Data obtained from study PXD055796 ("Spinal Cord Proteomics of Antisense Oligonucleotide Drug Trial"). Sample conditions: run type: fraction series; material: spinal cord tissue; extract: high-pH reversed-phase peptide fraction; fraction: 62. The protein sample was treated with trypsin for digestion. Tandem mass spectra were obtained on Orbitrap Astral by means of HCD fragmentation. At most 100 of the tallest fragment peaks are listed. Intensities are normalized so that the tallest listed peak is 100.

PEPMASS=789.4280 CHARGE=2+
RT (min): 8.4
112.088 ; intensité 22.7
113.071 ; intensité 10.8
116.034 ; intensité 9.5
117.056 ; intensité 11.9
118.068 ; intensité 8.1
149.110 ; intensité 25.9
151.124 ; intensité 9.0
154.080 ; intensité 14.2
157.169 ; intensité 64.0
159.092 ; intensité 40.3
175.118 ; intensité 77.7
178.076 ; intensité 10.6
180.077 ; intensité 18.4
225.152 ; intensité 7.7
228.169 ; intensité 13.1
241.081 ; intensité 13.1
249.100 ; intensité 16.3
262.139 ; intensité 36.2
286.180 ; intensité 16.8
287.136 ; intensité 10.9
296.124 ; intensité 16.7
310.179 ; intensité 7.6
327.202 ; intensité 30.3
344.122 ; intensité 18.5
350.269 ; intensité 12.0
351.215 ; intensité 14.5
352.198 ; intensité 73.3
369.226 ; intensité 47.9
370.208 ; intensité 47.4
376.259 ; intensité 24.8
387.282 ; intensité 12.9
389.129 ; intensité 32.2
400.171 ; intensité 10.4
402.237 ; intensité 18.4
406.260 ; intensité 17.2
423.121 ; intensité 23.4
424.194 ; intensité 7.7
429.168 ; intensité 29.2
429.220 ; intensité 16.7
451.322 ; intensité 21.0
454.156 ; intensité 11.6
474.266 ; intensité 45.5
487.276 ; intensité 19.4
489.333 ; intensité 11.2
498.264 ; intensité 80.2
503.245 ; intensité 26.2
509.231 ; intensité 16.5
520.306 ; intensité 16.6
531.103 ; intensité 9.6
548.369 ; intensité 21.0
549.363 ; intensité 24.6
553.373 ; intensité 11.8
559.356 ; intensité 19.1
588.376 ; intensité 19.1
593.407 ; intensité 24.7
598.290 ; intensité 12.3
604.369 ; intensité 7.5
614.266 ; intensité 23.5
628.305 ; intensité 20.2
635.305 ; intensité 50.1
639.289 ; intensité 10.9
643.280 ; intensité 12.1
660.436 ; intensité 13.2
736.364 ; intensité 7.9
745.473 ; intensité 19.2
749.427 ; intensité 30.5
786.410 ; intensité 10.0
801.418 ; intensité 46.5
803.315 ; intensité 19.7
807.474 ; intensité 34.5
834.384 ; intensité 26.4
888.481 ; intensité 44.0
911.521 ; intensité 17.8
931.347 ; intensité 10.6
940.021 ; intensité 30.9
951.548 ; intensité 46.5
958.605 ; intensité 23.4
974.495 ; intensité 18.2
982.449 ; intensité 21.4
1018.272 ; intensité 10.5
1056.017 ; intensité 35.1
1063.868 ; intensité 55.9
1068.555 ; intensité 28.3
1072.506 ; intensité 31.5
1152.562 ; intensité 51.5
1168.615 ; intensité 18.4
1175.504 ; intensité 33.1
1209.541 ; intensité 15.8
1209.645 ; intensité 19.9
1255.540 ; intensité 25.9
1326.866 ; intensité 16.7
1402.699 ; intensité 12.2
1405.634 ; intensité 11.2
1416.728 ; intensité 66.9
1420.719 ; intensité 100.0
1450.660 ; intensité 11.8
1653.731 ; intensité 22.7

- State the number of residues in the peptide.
  Peptide length = 11 residues.

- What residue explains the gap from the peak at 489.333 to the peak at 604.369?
  Gap of 115.036 observed, consistent with residue mass 115.027 for aspartate (D).

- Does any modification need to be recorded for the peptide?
  Yes, namely a TMTpro tag on the N-terminus.

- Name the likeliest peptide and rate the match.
  (tmtpro)-ALDVFTEEPPR, 99%

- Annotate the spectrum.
  112.088 immonium R-17
175.118 y1
351.215 y3-18
352.198 y3-17
369.226 y3
376.259 b1
489.333 b2
498.264 y4
604.369 b3
951.548 b6
974.495 y8
1072.506 y9-17
1209.645 b8

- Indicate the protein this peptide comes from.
  D-3-phosphoglycerate dehydrogenase (PHGDH, O43175), residues 258 to 268.